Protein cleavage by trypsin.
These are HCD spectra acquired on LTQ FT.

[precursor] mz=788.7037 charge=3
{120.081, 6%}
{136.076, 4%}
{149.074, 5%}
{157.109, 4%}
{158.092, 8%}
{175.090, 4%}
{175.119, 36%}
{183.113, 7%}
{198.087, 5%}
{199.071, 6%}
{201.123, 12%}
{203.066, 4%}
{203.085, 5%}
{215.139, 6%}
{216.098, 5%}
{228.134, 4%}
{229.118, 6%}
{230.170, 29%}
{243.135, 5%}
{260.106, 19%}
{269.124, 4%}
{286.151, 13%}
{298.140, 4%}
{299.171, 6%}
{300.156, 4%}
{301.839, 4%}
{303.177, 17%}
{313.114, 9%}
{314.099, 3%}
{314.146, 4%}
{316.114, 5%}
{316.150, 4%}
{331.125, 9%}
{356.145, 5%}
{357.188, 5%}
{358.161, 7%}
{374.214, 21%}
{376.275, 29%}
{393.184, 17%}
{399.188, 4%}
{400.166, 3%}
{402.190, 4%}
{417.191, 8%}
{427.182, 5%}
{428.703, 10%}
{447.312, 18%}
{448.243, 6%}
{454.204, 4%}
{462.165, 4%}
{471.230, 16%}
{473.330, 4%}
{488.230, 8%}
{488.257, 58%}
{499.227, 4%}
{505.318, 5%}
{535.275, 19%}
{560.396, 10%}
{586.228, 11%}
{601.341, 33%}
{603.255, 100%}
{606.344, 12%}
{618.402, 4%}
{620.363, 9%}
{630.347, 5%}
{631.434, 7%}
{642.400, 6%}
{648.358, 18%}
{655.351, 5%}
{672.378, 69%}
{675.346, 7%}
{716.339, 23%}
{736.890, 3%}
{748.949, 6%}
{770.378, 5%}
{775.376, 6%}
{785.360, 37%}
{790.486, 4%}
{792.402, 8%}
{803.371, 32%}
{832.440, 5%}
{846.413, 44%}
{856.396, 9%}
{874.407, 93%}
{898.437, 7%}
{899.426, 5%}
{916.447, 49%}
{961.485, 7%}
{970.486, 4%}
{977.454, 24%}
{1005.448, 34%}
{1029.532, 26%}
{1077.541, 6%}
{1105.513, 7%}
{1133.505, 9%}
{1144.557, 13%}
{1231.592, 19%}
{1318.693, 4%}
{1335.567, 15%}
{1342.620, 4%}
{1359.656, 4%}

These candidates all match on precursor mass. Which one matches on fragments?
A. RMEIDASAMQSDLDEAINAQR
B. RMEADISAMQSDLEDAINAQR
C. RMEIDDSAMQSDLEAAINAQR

B, peptide RMEADISAMQSDLEDAINAQR. Matched b and y ions: 19 for A, 21 for B and 7 for C.

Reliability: 99%
Assigned peaks: 157.109: y(1)-H2O; 158.092: y(1)-NH3; 175.090: internal AM-CO; 175.119: y(1); 183.113: internal IS-H2O; 198.087: internal QS-H2O; 201.123: internal IS; 203.066: internal SD; 203.085: internal AM; 215.139: internal LE-CO; 216.098: internal QS; 228.134: internal IN; 229.118: internal DI; 243.135: internal LE; 260.106: internal MQ; 286.151: y(2)-NH3; 298.140: internal DIS-H2O; 299.171: internal AIN; 300.156: internal ADI; 303.177: y(2); 313.114: internal QSD-H2O; 314.146: internal NAQ; 316.114: internal EAD; 316.150: internal DIS; 331.125: internal QSD; 357.188: y(3)-NH3; 358.161: internal DLE; 374.214: y(3); 393.184: b(7)-H2O^2+; 400.166: b(3)-NH3; 402.190: b(7)^2+; 417.191: b(3); 428.703: b(8)-H2O^2+; 462.165: internal MQSD; 471.230: y(4)-NH3; 488.230: b(4); 488.257: y(4); 586.228: b(5)-NH3; 601.341: y(5); 603.255: b(5); 655.351: y(6)-NH3; 672.378: y(6); 716.339: b(6); 770.378: y(7)-NH3; 775.376: a(7); 785.360: b(7)-H2O; 803.371: b(7); 846.413: a(8); 856.396: b(8)-H2O; 874.407: b(8); 898.437: y(8)-H2O; 899.426: y(8)-NH3; 916.447: y(8); 977.454: a(9); 1005.448: b(9); 1029.532: y(9); 1105.513: a(10); 1133.505: b(10); 1144.557: y(10); 1231.592: y(11); 1335.567: b(12); 1342.620: y(12)-NH3; 1359.656: y(12)